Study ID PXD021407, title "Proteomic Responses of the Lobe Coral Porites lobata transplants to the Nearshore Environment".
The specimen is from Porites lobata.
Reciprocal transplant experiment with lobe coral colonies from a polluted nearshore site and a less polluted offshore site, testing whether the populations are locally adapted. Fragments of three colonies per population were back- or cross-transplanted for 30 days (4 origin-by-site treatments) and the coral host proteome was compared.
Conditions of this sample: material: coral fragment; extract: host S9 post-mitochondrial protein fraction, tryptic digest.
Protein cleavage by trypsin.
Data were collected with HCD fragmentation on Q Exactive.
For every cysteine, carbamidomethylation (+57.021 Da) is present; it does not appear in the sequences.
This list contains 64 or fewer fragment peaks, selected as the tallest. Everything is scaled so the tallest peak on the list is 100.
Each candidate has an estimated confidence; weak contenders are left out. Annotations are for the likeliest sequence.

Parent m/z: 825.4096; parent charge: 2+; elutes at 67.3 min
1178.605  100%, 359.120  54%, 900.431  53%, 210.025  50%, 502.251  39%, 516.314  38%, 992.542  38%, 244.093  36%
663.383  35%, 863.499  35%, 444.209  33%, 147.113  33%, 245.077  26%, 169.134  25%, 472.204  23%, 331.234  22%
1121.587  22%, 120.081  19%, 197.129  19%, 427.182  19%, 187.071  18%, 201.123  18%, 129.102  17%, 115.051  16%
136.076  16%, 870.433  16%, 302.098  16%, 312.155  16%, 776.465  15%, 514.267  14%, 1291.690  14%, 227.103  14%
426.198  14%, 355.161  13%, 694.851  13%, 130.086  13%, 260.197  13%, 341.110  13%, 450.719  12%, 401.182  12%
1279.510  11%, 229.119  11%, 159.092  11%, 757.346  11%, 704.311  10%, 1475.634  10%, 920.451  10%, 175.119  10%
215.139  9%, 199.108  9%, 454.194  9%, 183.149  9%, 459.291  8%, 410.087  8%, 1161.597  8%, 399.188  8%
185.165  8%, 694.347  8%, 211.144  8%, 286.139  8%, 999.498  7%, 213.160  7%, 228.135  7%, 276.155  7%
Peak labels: 147.11 y1 | 260.20 y2 | 331.23 y3 | 459.29 y4 | 516.31 y5 | 663.38 y6 | 776.47 y7 | 863.50 y8 | 992.54 y9 | 1121.59 y10 | 1178.61 y11 | 1291.69 y12 | 115.05 b2 | 244.09 b3 | 359.12 b4 | 472.20 b5 | 129.10 y1-H2O | 130.09 y1-NH3 | 694.85 y13-H2O^2 | 341.11 b4-H2O | 454.19 b5-H2O | 444.21 a5 | 187.07 GE internal | 201.12 SL internal | 229.12 DL internal | 245.08 ED internal | 286.14 DLG internal | 302.10 GED internal | 120.08 F immonium
Top candidate: GGEDLGEESLFGQALK
Confidence in the match: probable
Could also be: n/a
Calculated monoisotopic mass: 1648.7944 Da
Mass error: +6.2 ppm
Share of listed intensity explained: 59%
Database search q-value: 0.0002
Source protein: Endophilin-A (PLOB_00000915, A0ABN8N5T3)
Position in protein: 100-115
Organism: Porites lobata
Observed mass: 1648.805 Da